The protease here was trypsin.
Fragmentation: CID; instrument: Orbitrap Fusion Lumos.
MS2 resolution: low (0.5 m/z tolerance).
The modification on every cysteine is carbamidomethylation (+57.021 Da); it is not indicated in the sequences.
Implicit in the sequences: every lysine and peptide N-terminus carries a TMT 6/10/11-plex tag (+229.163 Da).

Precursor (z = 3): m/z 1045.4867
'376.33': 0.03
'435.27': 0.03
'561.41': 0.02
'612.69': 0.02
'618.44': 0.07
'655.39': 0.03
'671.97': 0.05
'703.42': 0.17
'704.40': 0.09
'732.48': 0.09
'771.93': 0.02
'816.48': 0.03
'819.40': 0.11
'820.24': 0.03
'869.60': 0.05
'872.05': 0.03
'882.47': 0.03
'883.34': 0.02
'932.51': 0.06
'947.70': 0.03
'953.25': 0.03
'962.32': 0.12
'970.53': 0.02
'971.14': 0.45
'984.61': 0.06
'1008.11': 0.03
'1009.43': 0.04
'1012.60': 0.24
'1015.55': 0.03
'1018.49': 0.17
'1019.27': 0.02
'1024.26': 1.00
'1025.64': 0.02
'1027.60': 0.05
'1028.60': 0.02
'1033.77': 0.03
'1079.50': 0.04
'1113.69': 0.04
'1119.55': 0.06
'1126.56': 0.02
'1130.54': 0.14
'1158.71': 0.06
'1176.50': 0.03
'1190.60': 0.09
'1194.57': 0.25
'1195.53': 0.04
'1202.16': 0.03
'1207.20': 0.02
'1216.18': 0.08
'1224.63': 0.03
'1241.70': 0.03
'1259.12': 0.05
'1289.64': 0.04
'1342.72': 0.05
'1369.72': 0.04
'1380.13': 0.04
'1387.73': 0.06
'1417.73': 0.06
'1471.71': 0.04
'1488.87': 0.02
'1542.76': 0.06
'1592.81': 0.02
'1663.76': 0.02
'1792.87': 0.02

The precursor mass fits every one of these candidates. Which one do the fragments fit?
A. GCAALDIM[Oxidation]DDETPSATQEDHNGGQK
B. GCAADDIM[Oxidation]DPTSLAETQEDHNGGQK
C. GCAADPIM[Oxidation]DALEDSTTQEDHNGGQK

Answer: B, GCAADDIM[Oxidation]DPTSLAETQEDHNGGQK. Number of matched b and y ions: 15 for A, 30 for B and 18 for C.

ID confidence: firm, 99%
Identified fragments: {"y1": 376.33, "y6^2": 435.27, "y3": 561.41, "y4": 618.44, "y10^2": 671.97, "y5": 732.48, "y12^2": 771.93, "b6": 819.40, "b6 13C": 820.24, "y6": 869.60, "y14^2": 872.05, "b7": 932.51, "b16^2": 947.70, "y16-H2O^2": 962.32, "y16^2": 971.14, "y7": 984.61, "b8": 1079.50, "y8": 1113.69, "y19^2": 1158.71, "b9-H2O": 1176.50, "b9": 1194.57, "b9 13C": 1195.53, "b20^2": 1202.16, "y20-H2O^2": 1207.20, "y20^2": 1216.18, "y9-NH3": 1224.63, "y9": 1241.70, "b21^2": 1259.12, "y10": 1342.72, "b24^2": 1380.13, "y11": 1471.71, "y12": 1542.76, "b13": 1592.81, "b14": 1663.76, "b15": 1792.87}